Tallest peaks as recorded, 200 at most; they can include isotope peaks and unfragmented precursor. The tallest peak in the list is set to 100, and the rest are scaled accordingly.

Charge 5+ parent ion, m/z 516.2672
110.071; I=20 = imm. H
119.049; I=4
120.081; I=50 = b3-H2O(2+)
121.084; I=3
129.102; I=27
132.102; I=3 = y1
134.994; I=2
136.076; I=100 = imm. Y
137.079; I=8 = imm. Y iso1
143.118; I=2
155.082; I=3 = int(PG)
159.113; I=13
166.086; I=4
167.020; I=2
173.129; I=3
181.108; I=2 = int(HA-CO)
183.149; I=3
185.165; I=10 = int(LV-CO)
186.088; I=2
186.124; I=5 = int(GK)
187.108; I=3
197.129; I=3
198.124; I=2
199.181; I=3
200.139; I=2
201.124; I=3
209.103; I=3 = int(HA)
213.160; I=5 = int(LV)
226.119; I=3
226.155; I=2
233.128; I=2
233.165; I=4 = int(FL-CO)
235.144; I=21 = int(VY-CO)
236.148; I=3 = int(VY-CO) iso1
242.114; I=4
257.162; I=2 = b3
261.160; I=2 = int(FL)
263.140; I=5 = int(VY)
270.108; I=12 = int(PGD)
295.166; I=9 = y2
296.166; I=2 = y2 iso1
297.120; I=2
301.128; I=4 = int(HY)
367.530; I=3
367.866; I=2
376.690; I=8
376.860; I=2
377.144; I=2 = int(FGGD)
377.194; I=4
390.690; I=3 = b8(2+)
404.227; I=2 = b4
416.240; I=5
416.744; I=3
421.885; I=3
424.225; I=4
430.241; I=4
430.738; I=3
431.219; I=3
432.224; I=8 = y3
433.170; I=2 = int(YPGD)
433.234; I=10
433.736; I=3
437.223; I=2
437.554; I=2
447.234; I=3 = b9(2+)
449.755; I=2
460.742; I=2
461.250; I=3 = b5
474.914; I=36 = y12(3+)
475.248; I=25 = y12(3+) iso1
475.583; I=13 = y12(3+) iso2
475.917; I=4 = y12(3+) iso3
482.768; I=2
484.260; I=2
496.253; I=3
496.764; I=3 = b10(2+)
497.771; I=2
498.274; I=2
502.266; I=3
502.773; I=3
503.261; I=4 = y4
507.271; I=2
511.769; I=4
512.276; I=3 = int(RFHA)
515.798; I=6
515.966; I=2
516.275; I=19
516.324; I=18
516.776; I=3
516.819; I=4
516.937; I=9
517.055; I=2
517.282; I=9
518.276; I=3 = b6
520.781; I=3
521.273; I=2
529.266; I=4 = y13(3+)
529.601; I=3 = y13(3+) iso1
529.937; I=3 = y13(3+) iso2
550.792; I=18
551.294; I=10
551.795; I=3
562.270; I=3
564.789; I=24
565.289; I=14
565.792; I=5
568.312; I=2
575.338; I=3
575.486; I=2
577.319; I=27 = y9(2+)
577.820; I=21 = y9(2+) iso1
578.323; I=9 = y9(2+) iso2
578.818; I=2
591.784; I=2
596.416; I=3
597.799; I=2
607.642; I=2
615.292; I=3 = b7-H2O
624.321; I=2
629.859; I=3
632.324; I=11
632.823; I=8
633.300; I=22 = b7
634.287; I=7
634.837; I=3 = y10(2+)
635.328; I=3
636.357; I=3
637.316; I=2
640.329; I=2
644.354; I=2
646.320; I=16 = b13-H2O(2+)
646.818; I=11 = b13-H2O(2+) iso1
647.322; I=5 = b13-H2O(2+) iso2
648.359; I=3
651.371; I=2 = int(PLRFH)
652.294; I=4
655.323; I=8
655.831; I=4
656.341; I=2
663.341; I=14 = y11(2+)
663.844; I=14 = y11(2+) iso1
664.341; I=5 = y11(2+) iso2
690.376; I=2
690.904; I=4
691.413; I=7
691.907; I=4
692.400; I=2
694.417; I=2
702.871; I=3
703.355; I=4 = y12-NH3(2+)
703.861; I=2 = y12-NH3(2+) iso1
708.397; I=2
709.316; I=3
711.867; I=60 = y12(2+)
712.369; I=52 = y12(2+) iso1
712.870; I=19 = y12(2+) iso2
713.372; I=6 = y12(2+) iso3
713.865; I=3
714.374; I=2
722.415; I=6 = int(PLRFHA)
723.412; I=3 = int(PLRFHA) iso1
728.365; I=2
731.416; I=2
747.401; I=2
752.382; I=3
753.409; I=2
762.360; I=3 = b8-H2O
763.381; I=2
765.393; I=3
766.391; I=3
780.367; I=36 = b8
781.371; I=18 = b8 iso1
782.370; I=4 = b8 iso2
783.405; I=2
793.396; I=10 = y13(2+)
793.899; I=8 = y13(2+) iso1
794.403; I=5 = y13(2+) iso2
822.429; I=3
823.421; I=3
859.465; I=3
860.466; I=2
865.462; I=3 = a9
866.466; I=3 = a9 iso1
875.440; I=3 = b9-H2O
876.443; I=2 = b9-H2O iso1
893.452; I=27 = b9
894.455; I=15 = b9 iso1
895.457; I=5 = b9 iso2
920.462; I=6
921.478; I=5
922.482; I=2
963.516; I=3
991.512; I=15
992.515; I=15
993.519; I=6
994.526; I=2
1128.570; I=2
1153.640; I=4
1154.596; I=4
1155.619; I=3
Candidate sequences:
#1 AGKFGGDFLVYPGDPLRFHAHYI 99%
PTMs: none
Calculated monoisotopic mass: 2576.2965 Da
Mass error: +1.2 ppm
Cleavages seen: 16 of 22
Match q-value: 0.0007

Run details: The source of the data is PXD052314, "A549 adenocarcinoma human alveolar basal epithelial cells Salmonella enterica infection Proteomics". The study covers Escherichia coli and Homo sapiens. The sample: strain: A549; material: cells. These peptides were analyzed without prior protease digestion. Note that the data were acquired on Orbitrap Exploris 480 with HCD fragmentation.